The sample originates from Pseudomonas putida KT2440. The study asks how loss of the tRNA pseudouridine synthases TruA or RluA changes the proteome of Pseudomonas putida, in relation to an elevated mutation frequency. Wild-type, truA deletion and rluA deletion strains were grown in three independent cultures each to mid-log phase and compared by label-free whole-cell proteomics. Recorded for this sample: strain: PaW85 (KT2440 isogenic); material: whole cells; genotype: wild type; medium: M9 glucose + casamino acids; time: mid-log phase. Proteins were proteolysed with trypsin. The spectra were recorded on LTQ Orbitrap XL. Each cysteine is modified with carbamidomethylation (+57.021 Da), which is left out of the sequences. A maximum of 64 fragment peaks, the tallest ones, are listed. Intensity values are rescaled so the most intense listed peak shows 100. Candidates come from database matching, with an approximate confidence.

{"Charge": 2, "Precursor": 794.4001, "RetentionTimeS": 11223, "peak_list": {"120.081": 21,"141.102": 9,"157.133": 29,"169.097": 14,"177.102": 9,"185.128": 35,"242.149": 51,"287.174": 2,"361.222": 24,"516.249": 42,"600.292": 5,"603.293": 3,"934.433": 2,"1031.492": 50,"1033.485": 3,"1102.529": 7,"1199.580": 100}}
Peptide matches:
1. ALGFPAPGSYAFYAR, 90%
Calculated mass: 1586.7882 Da
Precursor error: -1.6 ppm
Matched intensity: 90%
Backbone bonds with an ion: 6 of 14
Residues the ladder does not order: A1-L2, G8-R15
Identified fragments:
120.081 → immonium F
141.102 → PA-CO internal
157.133 → a2
169.097 → PA internal
185.128 → b2
242.149 → b3
516.249 → y9^2
600.292 → y11^2
934.433 → y8
1031.492 → y9
1102.529 → y10
1199.580 → y11